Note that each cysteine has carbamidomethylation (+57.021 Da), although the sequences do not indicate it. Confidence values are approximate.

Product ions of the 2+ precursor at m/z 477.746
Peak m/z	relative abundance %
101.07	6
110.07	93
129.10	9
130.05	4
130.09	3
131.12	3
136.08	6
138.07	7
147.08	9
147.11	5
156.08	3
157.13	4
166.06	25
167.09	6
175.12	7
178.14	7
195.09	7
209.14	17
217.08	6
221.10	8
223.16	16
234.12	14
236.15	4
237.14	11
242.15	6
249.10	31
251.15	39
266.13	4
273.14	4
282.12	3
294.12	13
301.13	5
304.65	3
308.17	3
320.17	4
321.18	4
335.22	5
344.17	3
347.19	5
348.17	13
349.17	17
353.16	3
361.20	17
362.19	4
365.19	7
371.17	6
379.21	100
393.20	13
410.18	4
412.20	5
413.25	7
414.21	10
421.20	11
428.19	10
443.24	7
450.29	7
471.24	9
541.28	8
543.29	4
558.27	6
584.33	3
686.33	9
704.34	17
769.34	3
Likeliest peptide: LHYIGHSQ
Match confidence: 0.99
Other candidates: none
Mods: none
Matched intensity: 40%
Cleavages seen: 6 of 7
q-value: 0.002
Precursor neutral mass: 953.477 Da
Specificity: one end was not made by the enzyme
Order not fixed by the main ion series: H6-S7
Matched peaks: 101.07 -> Imm-Q; 110.07 -> Imm-H; 130.05 -> y1-NH3; 136.08 -> Imm-Y; 147.08 -> y1; 217.08 -> y2-NH3; 223.16 -> a2; 251.15 -> b2; 282.12 -> GHS internal; 308.17 -> IGH internal; 353.16 -> y3-H2O; 371.17 -> y3; 410.18 -> y4-H2O; 412.20 -> y7-H2O++; 414.21 -> b3; 421.20 -> y7++; 428.19 -> y4; 471.24 -> HYIG internal; 541.28 -> y5; 584.33 -> b5; 686.33 -> y6-H2O; 704.34 -> y6

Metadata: Organism of origin: Bombyx mori. Cleaved with trypsin. Spectra were recorded on Orbitrap Exploris 480 using HCD fragmentation.